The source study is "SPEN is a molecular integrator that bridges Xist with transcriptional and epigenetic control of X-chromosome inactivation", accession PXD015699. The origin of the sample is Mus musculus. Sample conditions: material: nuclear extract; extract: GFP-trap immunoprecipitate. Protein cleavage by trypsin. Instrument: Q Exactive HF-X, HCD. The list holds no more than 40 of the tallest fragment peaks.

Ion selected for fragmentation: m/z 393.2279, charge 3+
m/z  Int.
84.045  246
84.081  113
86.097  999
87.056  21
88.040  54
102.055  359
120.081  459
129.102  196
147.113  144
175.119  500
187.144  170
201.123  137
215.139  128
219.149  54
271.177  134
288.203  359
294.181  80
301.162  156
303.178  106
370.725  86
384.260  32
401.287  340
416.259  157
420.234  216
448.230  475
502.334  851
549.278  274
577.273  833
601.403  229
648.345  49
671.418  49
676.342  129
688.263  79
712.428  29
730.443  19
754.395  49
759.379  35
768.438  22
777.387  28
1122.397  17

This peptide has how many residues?
It contains 10 residues.

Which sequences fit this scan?
RGSFEVTLLR (high)

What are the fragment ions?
[(175.119, "y1"), (288.203, "y2"), (401.287, "y3"), (502.334, "y4"), (601.403, "y5"), (730.443, "y6"), (301.162, "b3"), (448.230, "b4"), (577.273, "b5"), (676.342, "b6"), (777.387, "b7"), (271.177, "y2-17"), (384.260, "y3-17"), (712.428, "y6-18"), (759.379, "b7-18"), (420.234, "a4"), (549.278, "a5"), (648.345, "a6"), (187.144, "int TL-28"), (201.123, "int VT"), (215.139, "int TL"), (84.045, "immonium E-18"), (86.097, "immonium L/I"), (102.055, "immonium E"), (120.081, "immonium F")]